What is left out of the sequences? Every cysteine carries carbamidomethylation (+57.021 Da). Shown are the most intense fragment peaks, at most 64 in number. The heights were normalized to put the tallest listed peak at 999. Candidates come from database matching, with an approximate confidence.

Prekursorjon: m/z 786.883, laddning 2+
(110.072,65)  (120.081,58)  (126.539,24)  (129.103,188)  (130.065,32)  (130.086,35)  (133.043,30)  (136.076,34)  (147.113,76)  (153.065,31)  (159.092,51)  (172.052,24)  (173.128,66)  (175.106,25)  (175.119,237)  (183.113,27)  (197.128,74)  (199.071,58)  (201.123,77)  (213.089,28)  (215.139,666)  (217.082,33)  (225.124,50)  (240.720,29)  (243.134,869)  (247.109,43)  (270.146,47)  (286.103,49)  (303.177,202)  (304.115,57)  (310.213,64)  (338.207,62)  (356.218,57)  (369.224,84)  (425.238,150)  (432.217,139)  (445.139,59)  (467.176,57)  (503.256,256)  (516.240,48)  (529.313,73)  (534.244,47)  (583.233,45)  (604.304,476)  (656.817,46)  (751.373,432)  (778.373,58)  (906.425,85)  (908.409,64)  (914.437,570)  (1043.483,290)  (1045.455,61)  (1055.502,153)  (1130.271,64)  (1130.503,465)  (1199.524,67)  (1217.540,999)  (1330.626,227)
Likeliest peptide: ELISSEYFTAEQR
Confidence: confident, 99%
Modifications: none; Calculated mass: 1571.7468 Da; Bonds covered: 11 of 12; Measured neutral mass: 1571.751 Da
Explained peaks: y10 (1217.54), b2 (243.13), a2 (215.14), y7 (914.44), y5 (604.30), y9 (1130.50), y6 (751.37), y8 (1043.48), y4 (503.26), y1 (175.12), y11 (1330.63), y2 (303.18), b4-H2O (425.24), y3 (432.22), int(IS) (201.12), y10-H2O (1199.52), int(IS-CO) (173.13), b3-H2O (338.21), precursor-NH3(2+) (778.37), imm. F (120.08), int(SE-H2O) (199.07), int(SSE) (304.12), int(SSEY) (467.18), b3 (356.22), b2-H2O (225.12), int(SSE-H2O) (286.10), y11-H2O(2+) (656.82), imm. Y (136.08), int(SE) (217.08), int(IS-H2O) (183.11)

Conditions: The analysed material came from Homo sapiens. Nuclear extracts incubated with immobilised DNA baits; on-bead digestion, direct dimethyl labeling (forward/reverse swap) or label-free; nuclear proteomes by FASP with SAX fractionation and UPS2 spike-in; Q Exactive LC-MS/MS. Sample conditions: material: peripheral blood mononuclear cell nuclear extract; treatment: none (nuclear proteome); extract: nuclear extract, FASP digest; method: label-free, SAX fractionation; fraction: SAX pH 5. The technique used to fragment the peptides was HCD.